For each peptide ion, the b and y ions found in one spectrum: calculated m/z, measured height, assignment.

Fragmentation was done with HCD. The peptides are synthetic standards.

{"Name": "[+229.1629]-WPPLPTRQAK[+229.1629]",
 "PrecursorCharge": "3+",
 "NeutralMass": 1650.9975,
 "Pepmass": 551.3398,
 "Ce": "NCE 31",
 "mz": [366.240, 376.276, 416.250, 447.313, 465.290, 513.302, 539.324, 570.359, 575.371, 618.885, 638.872, 723.439, 1139.710],
 "intensity": [10, 50, 380, 40, 30, 10, 50, 70, 60, 999, 10, 110, 20],
 "label": ["y(4)^2", "y(1)", "b(1)", "y(2)", "y(6)^2", "b(2)", "b(7)^2", "y(8)^2", "y(3)", "y(9)^2", "b(9)^2", "b(4)", "y(8)"]}

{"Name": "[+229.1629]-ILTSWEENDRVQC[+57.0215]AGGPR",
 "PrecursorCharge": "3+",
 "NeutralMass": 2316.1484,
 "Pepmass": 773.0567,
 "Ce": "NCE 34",
 "mz": [343.254, 500.759, 557.386, 615.294, 617.282, 644.418, 679.815, 737.380, 745.341, 830.497, 844.409, 931.416, 959.540, 987.958, 994.989, 1023.499, 1072.026],
 "intensity": [599, 999, 400, 400, 200, 400, 599, 200, 400, 400, 400, 400, 400, 999, 400, 400, 400],
 "label": ["b(1)", "y(9)^2", "b(3)", "y(11)^2", "y(6)", "b(4)", "y(12)^2", "b(10)^2", "y(7)", "b(5)", "y(8)", "y(16)^2", "b(6)", "y(17)^2", "b(15)^2", "b(16)^2", "b(17)^2"]}

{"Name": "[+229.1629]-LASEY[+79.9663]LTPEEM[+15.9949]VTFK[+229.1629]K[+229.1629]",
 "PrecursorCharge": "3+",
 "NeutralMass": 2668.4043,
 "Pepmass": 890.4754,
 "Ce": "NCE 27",
 "mz": [343.254, 367.270, 376.276, 414.291, 440.805, 491.328, 501.323, 540.863, 614.380, 630.366, 678.902, 733.534, 791.949, 842.473, 880.602, 899.015, 981.650, 986.480, 1020.530, 1087.527, 1128.567, 1147.575, 1164.086, 1313.623],
 "intensity": [509, 50, 290, 490, 140, 290, 130, 150, 260, 130, 260, 110, 999, 430, 130, 70, 180, 110, 100, 430, 260, 140, 190, 80],
 "label": ["b(1)", "y(2)^2", "y(1)", "b(2)", "y(3)^2", "y(4)^2", "b(3)", "y(5)^2", "y(6)^2", "b(4)", "y(7)^2", "y(2)", "y(9)^2", "y(10)^2", "y(3)", "y(11)^2", "y(4)", "b(6)", "y(12)^2", "b(7)", "y(14)^2", "b(15)^2", "y(15)^2", "b(9)"]}

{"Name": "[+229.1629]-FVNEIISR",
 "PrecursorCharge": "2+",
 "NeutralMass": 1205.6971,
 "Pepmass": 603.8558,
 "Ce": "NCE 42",
 "mz": [175.119, 262.151, 375.235, 377.239, 476.307, 488.319, 590.350, 617.362, 719.393, 731.405, 830.473, 832.477, 945.561],
 "intensity": [589, 120, 70, 400, 220, 210, 330, 60, 999, 110, 170, 360, 30],
 "label": ["y(1)", "y(2)", "y(3)", "b(1)", "b(2)", "y(4)", "b(3)", "y(5)", "b(4)", "y(6)", "y(7)", "b(5)", "b(6)"]}

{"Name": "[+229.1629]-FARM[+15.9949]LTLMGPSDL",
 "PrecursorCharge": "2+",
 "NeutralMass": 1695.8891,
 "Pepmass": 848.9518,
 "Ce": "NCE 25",
 "mz": [431.214, 488.235, 539.818, 605.338, 619.276, 633.849, 682.375, 725.891, 751.412, 783.404, 1078.628, 1209.669, 1266.690],
 "intensity": [185, 222, 37, 111, 111, 111, 37, 148, 407, 999, 74, 148, 74],
 "label": ["y(4)", "y(5)", "b(7)^2", "b(8)^2", "y(6)", "b(9)^2", "b(10)^2", "b(11)^2", "b(4)", "b(12)^2", "b(7)", "b(8)", "b(9)"]}

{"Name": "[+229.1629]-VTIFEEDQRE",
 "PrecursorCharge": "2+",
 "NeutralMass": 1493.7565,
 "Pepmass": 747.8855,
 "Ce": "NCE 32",
 "mz": [148.060, 304.162, 329.239, 430.286, 432.220, 543.370, 547.247, 674.359, 676.290, 690.439, 805.332, 819.481, 948.524, 952.401, 1063.551, 1065.485, 1166.532, 1191.609],
 "intensity": [10, 20, 210, 160, 999, 170, 70, 90, 70, 130, 40, 150, 90, 80, 519, 50, 190, 30],
 "label": ["y(1)", "y(2)", "b(1)", "b(2)", "y(3)", "b(3)", "y(4)", "b(9)^2", "y(5)", "b(4)", "y(6)", "b(5)", "b(6)", "y(7)", "b(7)", "y(8)", "y(9)", "b(8)"]}

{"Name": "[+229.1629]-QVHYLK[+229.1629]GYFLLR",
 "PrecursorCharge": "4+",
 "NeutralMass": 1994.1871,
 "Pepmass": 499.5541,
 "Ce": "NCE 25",
 "mz": [120.081, 175.119, 288.203, 297.682, 358.229, 379.213, 401.287, 409.925, 428.932, 435.755, 457.297, 467.953, 483.287, 513.640, 532.310, 548.355, 563.353, 570.004, 594.356, 607.699, 614.384, 619.895, 701.426, 768.440],
 "intensity": [80, 160, 30, 619, 60, 330, 40, 250, 60, 80, 350, 40, 170, 80, 110, 130, 619, 80, 280, 40, 130, 799, 999, 130],
 "label": ["F immonium", "y(1)", "y(2)", "b(3)^2", "b(1)", "b(4)^2", "y(3)", "b(6)^3", "b(7)^3", "b(5)^2", "b(2)", "y(9)^3", "b(8)^3", "y(10)^3", "b(9)^3", "y(4)", "y(7)^2", "b(10)^3", "b(3)", "b(11)^3", "b(6)^2", "y(8)^2", "y(9)^2", "y(6)"]}

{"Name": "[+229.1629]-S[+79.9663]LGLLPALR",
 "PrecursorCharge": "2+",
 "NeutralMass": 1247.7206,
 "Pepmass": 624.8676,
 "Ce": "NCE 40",
 "mz": [175.119, 288.203, 359.240, 397.169, 456.293, 567.274, 569.377, 680.358, 682.461, 739.482, 793.442, 852.567, 961.532],
 "intensity": [999, 70, 30, 220, 420, 70, 140, 150, 40, 180, 140, 140, 20],
 "label": ["y(1)", "y(2)", "y(3)", "b(1)", "y(4)", "b(3)", "y(5)", "b(4)", "y(6)", "y(7)", "b(5)", "y(8)", "b(7)"]}

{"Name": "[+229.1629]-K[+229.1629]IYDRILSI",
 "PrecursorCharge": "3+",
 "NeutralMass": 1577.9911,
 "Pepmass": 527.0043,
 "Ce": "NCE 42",
 "mz": [132.102, 219.134, 294.218, 350.760, 432.291, 445.302, 489.805, 567.855, 587.428, 601.403, 624.397, 716.430, 724.456, 879.493, 978.602, 992.578],
 "intensity": [219, 390, 297, 265, 234, 156, 999, 78, 47, 375, 47, 62, 31, 203, 31, 140],
 "label": ["y(1)", "y(2)", "b(1)^2", "b(2)^2", "b(3)^2", "y(4)", "b(4)^2", "b(5)^2", "b(1)", "y(5)", "b(6)^2", "y(6)", "b(8)^2", "y(7)", "b(4)", "y(8)"]}

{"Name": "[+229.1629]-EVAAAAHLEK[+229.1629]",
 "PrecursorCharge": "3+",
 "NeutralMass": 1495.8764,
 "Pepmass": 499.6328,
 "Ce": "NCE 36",
 "mz": [359.213, 376.276, 378.234, 413.753, 440.248, 449.271, 458.281, 484.790, 496.790, 505.318, 520.309, 529.318, 561.311, 569.843, 600.355, 618.402, 671.393, 742.430, 755.461, 826.498, 879.489, 897.536],
 "intensity": [90, 350, 330, 30, 240, 20, 120, 10, 40, 849, 10, 210, 40, 20, 480, 859, 839, 999, 120, 50, 20, 20],
 "label": ["b(1)", "y(1)", "y(4)^2", "y(5)^2", "b(7)^2", "y(6)^2", "b(2)", "y(7)^2", "b(8)^2", "y(2)", "y(8)^2", "b(3)", "b(9)^2", "y(9)^2", "b(4)", "y(3)", "b(5)", "b(6)", "y(4)", "y(5)", "b(7)", "y(6)"]}

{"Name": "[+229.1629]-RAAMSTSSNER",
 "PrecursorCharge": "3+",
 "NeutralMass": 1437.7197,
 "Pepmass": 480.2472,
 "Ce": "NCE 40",
 "mz": [175.119, 193.639, 229.158, 264.676, 304.162, 330.197, 373.713, 418.204, 424.237, 467.753, 505.237, 568.290, 592.269, 632.811, 693.316, 780.348, 911.389],
 "intensity": [999, 240, 50, 110, 100, 90, 130, 150, 140, 290, 450, 360, 779, 150, 360, 539, 90],
 "label": ["y(1)", "b(1)^2", "b(2)^2", "b(3)^2", "y(2)", "b(4)^2", "b(5)^2", "y(3)", "b(6)^2", "b(7)^2", "y(4)", "b(9)^2", "y(5)", "b(10)^2", "y(6)", "y(7)", "y(8)"]}

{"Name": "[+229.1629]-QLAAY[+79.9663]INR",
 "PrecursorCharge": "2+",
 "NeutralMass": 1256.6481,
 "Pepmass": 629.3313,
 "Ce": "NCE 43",
 "mz": [175.119, 289.162, 358.229, 402.246, 471.313, 542.350, 613.387, 645.276, 716.313, 787.350, 856.417, 900.434, 969.501],
 "intensity": [989, 240, 999, 110, 500, 659, 979, 50, 110, 230, 300, 190, 50],
 "label": ["y(1)", "y(2)", "b(1)", "y(3)", "b(2)", "b(3)", "b(4)", "y(4)", "y(5)", "y(6)", "b(5)", "y(7)", "b(6)"]}

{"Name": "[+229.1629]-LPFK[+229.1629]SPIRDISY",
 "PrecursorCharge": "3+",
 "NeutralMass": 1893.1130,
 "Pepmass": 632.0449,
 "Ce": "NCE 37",
 "mz": [182.081, 269.113, 343.254, 472.820, 516.336, 621.405, 654.380, 727.914, 756.969, 776.440, 863.462, 950.494],
 "intensity": [46, 70, 349, 93, 163, 93, 46, 46, 46, 999, 70, 70],
 "label": ["y(1)", "y(2)", "b(1)", "b(4)^2", "b(5)^2", "b(7)^2", "y(9)^2", "y(10)^2", "b(9)^2", "y(11)^2", "y(7)", "y(8)"]}

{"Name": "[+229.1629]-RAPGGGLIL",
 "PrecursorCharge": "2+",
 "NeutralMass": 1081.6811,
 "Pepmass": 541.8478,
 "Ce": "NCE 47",
 "mz": [132.102, 245.186, 306.195, 334.706, 358.270, 363.216, 386.271, 415.292, 419.758, 457.308, 476.301, 611.383, 626.387, 668.404, 697.424, 725.426, 838.510],
 "intensity": [190, 160, 20, 150, 20, 939, 490, 60, 260, 140, 20, 40, 40, 130, 420, 999, 260],
 "label": ["y(1)", "y(2)", "b(4)^2", "b(5)^2", "y(3)", "b(6)^2", "b(1)", "y(4)", "b(7)^2", "b(2)", "b(8)^2", "b(4)", "y(7)", "b(5)", "y(8)", "b(6)", "b(7)"]}